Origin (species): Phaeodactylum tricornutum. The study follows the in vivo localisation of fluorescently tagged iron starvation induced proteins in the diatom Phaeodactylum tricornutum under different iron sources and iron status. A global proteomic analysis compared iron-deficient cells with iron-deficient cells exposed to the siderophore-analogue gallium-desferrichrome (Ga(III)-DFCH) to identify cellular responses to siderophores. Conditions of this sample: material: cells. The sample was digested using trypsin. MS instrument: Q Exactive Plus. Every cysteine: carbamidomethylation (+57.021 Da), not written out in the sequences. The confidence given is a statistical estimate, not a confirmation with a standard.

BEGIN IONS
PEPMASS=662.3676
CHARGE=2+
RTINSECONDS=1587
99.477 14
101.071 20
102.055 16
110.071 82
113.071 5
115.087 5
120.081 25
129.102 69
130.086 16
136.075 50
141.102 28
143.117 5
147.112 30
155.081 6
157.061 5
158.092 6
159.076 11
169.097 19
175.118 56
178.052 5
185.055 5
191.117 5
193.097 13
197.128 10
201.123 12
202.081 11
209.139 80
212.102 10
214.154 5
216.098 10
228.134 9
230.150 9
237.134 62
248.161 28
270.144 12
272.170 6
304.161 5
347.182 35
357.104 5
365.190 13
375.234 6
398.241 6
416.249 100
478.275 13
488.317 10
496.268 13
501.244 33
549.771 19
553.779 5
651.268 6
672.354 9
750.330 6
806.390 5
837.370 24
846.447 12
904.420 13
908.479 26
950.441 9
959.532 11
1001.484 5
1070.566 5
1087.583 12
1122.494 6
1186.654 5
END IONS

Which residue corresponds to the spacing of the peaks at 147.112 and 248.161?
A residue mass of 101.048, that of threonine (T), matches the observed gap of 101.049.

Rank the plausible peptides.
HVQITTLDPATK [99%]

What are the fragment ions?
mz,ion
101.071,immonium Q
110.071,immonium H
129.102,y1-H2O
130.086,y1-NH3
141.102,PA-CO internal
147.112,y1
169.097,PA internal
209.139,a2
228.134,VQ internal
230.150,y2-H2O
237.134,b2
248.161,y2
270.144,PAT internal
347.182,b3-H2O
365.190,b3
398.241,y4-H2O
416.249,y4
478.275,b4
846.447,y8
908.479,b8
959.532,y9
1070.566,y10-NH3
1087.583,y10
1186.654,y11

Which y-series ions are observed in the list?
y1, y2, y4, y8, y9, y10 and y11.

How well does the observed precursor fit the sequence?
Error +0.9 ppm vs. calculated m/z 662.3670.

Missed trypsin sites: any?
Missed sites: 0.

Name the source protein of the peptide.
RanBD1 domain-containing protein (PHATRDRAFT_49127, B7G9K6), residues 414 to 425.